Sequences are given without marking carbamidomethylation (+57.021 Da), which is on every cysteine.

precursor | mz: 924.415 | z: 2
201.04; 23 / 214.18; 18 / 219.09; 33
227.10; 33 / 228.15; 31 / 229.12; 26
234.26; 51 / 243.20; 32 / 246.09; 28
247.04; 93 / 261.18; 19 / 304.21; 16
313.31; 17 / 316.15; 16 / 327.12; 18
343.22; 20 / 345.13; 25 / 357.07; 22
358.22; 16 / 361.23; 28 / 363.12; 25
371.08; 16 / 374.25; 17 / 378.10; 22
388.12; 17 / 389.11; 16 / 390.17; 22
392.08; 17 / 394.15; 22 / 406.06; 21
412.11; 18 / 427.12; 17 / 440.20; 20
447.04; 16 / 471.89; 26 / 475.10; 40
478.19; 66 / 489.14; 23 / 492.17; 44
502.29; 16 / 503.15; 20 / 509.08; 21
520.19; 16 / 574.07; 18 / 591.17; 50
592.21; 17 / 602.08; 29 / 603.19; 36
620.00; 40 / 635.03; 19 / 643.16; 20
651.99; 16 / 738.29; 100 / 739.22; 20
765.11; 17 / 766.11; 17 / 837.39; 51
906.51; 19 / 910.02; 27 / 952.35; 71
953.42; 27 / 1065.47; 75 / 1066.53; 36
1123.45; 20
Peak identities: 234.26 -> y2 +SK | 363.12 -> y3 +E | 478.19 -> y4 +D | 591.17 -> y5 +I | 738.29 -> y6 +F | 837.39 -> y7 +V | 952.35 -> y8 +D | 1065.47 -> y9 +L | 247.04 -> b2 +MD | 378.10 -> b3 +M | 492.17 -> b4 +N | 345.13 -> y3-H2O | 475.10 -> b4-NH3 | 602.08 -> b5-H2O | 603.19 -> b5-NH3 | 219.09 -> a2 | 592.21 -> y5 M+1 | 739.22 -> y6 M+1 | 953.42 -> y8 M+1 | 1066.53 -> y9 M+1
Proposed sequence: MDMNQYLDVFIDESK
Confidence: very high, 99%
Modified residues: none; Molecular formula: C80H122N18O28S2; Monoisotopic mass: 1846.8117 Da; Share of listed intensity explained: 50%; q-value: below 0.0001; Taxon: Bacillus subtilis; Measured neutral mass: 1846.815 Da; Order not shown by the fragments: M1-D2, Q5-Y6, S14-K15

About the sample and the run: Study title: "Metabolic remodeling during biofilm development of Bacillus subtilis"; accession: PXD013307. The biological material was derived from Bacillus subtilis subsp. subtilis NCIB 3610 = ATCC 6051 = DSM 10. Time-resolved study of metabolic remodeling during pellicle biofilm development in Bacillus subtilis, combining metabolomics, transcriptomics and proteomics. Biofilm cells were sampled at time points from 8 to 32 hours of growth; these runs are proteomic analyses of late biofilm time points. The proteins had been digested by trypsin. Fragmentation technique: HCD. Fragment m/z values are accurate only to about 0.5.